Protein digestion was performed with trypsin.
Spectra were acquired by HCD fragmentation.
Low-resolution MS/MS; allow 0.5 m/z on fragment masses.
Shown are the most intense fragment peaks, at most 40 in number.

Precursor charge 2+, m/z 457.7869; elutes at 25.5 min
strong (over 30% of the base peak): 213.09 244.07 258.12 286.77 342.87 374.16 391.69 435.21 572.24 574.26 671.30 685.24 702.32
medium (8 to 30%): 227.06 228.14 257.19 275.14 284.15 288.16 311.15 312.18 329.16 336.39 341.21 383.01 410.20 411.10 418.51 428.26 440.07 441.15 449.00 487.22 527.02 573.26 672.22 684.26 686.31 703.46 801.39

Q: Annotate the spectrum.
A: b2 at 213.09, y4²⁺ at 244.07, y2-H2O at 257.19, y2-NH3 at 258.12, y2 at 275.14, b3 at 341.21, y3 at 374.16, b4-H2O at 410.20, b4 at 428.26, precursor-H2O²⁺ at 449.00, y4 at 487.22, y5 at 574.26, y6 at 702.32, y6 iso1 at 703.46, y7 at 801.39

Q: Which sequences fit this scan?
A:
  LVQSIVQK (prob. 0.99)

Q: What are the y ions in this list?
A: y2, y3, y4, y5, y6 and y7.

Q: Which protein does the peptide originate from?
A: UDP-glucose 6-dehydrogenase TuaD (tuaD, O32271), residues 130 to 137.